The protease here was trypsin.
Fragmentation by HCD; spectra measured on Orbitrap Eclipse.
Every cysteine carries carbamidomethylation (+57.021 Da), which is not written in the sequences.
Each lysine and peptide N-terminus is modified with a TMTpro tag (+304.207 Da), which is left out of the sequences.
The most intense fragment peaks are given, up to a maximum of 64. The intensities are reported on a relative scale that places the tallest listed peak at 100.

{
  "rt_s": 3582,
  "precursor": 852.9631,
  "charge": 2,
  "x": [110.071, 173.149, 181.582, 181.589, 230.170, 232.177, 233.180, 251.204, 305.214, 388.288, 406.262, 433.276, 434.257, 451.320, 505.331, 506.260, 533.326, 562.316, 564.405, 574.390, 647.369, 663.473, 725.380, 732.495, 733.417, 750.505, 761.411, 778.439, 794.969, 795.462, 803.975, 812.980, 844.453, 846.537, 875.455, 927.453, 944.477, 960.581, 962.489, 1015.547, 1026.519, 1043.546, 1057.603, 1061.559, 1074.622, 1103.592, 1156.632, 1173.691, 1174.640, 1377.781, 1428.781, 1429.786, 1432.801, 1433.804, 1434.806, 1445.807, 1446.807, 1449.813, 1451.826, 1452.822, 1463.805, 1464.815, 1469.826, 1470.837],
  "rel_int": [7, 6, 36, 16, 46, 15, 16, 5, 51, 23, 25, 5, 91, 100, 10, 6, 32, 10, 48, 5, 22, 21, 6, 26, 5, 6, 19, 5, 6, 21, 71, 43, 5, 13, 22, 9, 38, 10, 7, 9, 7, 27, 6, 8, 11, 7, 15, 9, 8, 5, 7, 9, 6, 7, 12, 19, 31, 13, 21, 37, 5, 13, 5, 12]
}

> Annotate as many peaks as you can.
451.320 (y1 +K) | 564.405 (y2 +L) | 663.473 (y3 +V) | 434.257 (b1 +E) | 533.326 (b2 +V) | 647.369 (b3 +N) | 761.411 (b4 +N) | 875.455 (b5 +N) | 732.495 (y4-H3PO4) | 846.537 (y5-H3PO4) | 960.581 (y6-H3PO4) | 1074.622 (y7-H3PO4) | 1173.691 (y8-H3PO4) | 944.477 (b6-H3PO4) | 1043.546 (b7-H3PO4) | 1156.632 (b8-H3PO4) | 406.262 (a1) | 505.331 (a2) | 733.417 (a4) | 803.975 (prec-H3PO4 2+) | 844.453 (prec-NH3 2+) | 305.214 (whole tag)

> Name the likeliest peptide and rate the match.
EVNNNS[+79.9663]VLK (99%)

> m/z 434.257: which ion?
That peak, m/z 434.257, is b1: the first residue (E), charge 1+.